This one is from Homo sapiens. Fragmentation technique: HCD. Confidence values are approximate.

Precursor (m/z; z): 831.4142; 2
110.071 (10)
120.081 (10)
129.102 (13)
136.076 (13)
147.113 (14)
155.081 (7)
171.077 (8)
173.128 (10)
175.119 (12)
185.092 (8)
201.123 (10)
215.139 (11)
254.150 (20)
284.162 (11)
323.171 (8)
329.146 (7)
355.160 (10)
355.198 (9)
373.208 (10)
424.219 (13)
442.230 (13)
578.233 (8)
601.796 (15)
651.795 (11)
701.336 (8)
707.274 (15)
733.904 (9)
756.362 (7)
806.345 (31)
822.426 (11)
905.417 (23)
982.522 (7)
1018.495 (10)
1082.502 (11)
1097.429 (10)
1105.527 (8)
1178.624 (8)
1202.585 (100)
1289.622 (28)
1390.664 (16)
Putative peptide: ASITSPSLVVEC[+57.0215]GGER, 99%
PTMs: carbamidomethylation on C12
Precursor mass error: +2.9 ppm
Organism: Homo sapiens
Neutral mass: 1660.814 Da
Peak labels: SI-CO internal (173.128), y1 (175.119), SP internal (185.092), SI internal (201.123), IT internal (215.139), b3-H2O (254.150), b4-H2O (355.198), b4 (373.208), b5-H2O (442.230), y5 (578.233), y11²⁺ (601.796), y6 (707.274), y7 (806.345), y8 (905.417), y9 (1018.495), y10 (1105.527), y11 (1202.585), y12 (1289.622), y13 (1390.664)